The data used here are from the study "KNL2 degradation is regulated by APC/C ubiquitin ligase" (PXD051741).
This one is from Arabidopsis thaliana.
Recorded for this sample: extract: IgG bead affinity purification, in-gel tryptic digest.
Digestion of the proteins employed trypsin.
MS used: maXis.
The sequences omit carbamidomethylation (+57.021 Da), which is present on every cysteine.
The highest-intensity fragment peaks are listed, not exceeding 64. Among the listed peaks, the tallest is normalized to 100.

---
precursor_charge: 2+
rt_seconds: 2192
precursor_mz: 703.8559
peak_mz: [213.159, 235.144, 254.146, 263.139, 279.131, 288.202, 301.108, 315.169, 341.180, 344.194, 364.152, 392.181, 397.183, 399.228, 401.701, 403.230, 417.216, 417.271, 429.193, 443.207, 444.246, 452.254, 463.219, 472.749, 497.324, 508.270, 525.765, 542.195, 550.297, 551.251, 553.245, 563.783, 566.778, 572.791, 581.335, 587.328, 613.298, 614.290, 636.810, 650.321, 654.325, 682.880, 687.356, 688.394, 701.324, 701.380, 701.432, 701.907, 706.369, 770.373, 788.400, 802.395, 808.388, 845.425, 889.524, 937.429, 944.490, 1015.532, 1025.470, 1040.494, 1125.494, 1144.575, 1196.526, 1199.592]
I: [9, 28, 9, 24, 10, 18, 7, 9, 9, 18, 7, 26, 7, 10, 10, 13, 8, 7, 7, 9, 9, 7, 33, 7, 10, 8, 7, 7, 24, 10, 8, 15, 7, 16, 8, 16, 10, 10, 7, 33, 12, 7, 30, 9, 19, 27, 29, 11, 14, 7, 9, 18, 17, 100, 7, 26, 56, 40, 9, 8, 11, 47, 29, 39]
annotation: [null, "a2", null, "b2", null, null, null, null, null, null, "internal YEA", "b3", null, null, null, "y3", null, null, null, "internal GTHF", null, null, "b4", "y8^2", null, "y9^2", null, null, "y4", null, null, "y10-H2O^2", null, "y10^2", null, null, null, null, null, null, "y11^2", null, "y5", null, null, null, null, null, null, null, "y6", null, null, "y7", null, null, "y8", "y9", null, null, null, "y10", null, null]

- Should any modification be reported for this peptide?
  None to report.

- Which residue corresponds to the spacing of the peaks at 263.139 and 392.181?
  The spacing comes out at 129.042. That corresponds to glutamate (E), residue mass 129.043.

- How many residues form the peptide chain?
  It has 12 residues.

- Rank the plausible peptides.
  VYEAVGTHFLDR (prob. 99%)

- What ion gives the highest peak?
  The ion observed at m/z 845.425 is y7. It represents the last 7 residues (GTHFLDR), charge 1+.

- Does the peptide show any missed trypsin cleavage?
  Zero.